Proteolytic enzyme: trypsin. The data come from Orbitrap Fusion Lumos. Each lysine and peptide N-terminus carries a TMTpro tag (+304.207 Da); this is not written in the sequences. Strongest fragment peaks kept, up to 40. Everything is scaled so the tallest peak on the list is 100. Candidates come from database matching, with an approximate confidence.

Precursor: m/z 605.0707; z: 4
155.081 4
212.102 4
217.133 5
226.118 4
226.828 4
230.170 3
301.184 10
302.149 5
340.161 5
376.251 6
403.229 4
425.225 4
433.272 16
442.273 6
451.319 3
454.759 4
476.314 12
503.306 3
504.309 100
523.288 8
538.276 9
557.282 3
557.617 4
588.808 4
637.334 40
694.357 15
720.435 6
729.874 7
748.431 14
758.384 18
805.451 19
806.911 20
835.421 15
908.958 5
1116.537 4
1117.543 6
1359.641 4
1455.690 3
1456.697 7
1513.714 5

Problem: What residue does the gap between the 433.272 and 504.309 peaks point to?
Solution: The gap equals 71.037 and corresponds to alanine (A), which has a residue mass of 71.037.

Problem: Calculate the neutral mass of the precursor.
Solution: Taking the proton mass 1.00728 off the m/z and then multiplying by 4 gives 2416.254 Da.

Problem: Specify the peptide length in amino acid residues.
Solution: 18 residues.

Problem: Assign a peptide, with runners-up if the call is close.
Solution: AGAPFGPGANPMHGRDQ(deam)K (90%)

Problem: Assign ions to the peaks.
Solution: {"451.319": "y(1)", "454.759": "y(5)^2", "523.288": "y(6)^2", "588.808": "y(7)^2", "637.334": "y(8)^2", "425.225": "y(8)^3", "694.357": "y(9)^2", "729.874": "y(10)^2", "758.384": "y(11)^2", "806.911": "y(12)^2", "538.276": "y(12)^3", "835.421": "y(13)^2", "557.282": "y(13)^3", "908.958": "y(14)^2", "376.251": "b(1)", "433.272": "b(2)", "504.309": "b(3)", "748.431": "b(5)", "805.451": "b(6)", "476.314": "a(3)", "720.435": "a(5)", "155.081": "internal GP", "212.102": "internal NP", "226.118": "internal GAP", "302.149": "internal PFG", "340.161": "internal PGAN", "557.617": "y(13)^3+i"}